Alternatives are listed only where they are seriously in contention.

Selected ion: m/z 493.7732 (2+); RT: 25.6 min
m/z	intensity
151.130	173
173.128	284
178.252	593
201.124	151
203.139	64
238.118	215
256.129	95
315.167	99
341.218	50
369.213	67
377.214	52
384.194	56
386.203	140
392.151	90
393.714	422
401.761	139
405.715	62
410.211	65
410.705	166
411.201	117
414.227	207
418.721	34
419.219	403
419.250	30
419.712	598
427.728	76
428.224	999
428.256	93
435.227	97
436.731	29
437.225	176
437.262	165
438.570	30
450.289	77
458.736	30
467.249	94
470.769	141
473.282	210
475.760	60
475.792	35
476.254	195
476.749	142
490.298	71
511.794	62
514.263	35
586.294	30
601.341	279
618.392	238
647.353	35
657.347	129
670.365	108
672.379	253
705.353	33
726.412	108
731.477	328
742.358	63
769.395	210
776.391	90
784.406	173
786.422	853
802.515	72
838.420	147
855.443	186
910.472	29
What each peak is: 203.139 [y2 +AL] | 473.282 [y4 +RN] | 601.341 [y5 +Q] | 672.379 [y6 +A] | 786.422 [y7 +N] | 393.714 [y7^2] | 201.124 [b2 +SI] | 315.167 [b3 +N] | 386.203 [b4 +A] | 514.263 [b5 +Q] | 670.365 [b6 +R] | 784.406 [b7 +N] | 855.443 [b8 +A] | 428.224 [b8^2] | 769.395 [y7-NH3] | 384.194 [b7-NH3^2] | 838.420 [b8-NH3] | 419.219 [b8-H2O^2] | 419.712 [b8-NH3^2] | 173.128 [a2]
Match: SINAQRNAL (99%)
Modified residues: none
Formula: C40H71N15O14
Mass error: +1.4 ppm
Cleavages seen: 7 of 8
Measured neutral mass: 985.532 Da
Probably mixed in: SPALKTTRL (2+), giving 256.129 [b3] | 369.213 [b4] | 490.298 [y4] | 618.392 [y5] | 731.477 [y6] | 802.515 [y7]

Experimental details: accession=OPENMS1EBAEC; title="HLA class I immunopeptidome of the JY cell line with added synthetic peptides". Source organism: Homo sapiens. Conditions of this sample: strain: JY cell line. The peptides went into the measurement without being digested by a protease. Ion dissociation was performed by CID.